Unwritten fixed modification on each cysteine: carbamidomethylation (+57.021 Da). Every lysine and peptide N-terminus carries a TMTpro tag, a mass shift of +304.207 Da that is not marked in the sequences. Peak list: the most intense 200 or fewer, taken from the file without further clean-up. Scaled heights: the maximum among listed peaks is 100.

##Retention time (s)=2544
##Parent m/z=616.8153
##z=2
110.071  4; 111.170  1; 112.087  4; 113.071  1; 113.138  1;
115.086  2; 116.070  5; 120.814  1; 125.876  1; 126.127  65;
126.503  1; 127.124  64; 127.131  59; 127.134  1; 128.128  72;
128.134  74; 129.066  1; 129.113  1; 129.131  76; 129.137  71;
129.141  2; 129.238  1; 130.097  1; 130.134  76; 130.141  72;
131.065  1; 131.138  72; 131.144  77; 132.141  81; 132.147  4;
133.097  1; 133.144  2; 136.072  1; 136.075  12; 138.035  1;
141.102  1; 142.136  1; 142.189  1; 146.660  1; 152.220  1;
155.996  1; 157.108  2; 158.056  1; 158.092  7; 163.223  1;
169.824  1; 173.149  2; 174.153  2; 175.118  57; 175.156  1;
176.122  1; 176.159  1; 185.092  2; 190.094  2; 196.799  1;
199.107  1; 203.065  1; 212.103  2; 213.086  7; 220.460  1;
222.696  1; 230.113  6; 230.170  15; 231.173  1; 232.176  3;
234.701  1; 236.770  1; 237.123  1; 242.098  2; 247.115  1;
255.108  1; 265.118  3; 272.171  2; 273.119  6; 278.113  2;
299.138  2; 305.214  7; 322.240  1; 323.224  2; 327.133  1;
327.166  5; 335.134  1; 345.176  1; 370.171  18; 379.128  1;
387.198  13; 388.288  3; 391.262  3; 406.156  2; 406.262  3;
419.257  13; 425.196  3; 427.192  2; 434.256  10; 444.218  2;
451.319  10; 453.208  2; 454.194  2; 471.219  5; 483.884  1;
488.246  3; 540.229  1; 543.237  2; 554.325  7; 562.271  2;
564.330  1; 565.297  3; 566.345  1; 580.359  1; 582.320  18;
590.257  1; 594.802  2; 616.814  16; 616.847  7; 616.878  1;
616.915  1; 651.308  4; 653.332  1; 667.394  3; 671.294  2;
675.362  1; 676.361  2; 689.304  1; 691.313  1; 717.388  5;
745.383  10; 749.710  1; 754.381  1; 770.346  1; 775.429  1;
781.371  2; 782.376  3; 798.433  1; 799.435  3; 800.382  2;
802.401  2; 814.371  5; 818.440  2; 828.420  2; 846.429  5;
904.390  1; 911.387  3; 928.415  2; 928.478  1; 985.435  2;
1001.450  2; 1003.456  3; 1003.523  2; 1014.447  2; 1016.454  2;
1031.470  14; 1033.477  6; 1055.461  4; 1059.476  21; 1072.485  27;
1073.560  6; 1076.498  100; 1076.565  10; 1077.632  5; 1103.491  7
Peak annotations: y1 +R 175.118; y3 +PD 387.198; y4 +T 488.246; y5 +Y 651.308; y6 +Y 814.371; b1 +N 419.257; b2 +Y 582.320; b3 +Y 745.383; b4 +T 846.429; y1-H2O 157.108; y1-NH3 158.092; y2-NH3 273.119; y3-NH3 370.171; y4-NH3 471.219; b2-NH3 565.297; b4-H2O 828.420; a1 391.262; a2 554.325; a3 717.388; a4 818.440; parent(2+) 616.814; imm R-NH3 112.087; imm R 129.113; imm Y 136.075; intact tag 305.214; tag reporter 126.127; tag reporter 127.124; tag reporter 127.131; tag reporter 127.134; tag reporter 128.128; tag reporter 128.134; tag reporter 129.131; tag reporter 129.137; tag reporter 129.141; tag reporter 130.134; tag reporter 130.141; tag reporter 131.138; tag reporter 131.144; tag reporter 132.141; tag reporter 132.147; tag reporter 133.144; y1 13C 176.122
Sequence: NYYTPDR
Chance of being right: 0.99
Modified residues: only the fixed ones | Theoretical neutral mass: 1231.6158 Da | Precursor error: +0.2 ppm | Matched intensity: 73% | Backbone bonds with an ion: 5 of 6 | Residues whose order the peaks leave open: P5-D6

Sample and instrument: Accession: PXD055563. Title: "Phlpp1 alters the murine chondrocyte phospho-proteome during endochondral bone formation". Taxon: Mus musculus. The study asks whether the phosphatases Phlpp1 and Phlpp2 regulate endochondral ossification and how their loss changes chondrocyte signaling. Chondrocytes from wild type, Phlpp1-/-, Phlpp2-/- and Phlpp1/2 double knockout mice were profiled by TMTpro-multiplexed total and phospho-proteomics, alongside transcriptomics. Experimental condition: material: chondrocytes; extract: total protein (unenriched); fraction: 09. Enzymatic digestion was performed using trypsin. Acquisition instrument: Orbitrap Fusion Lumos.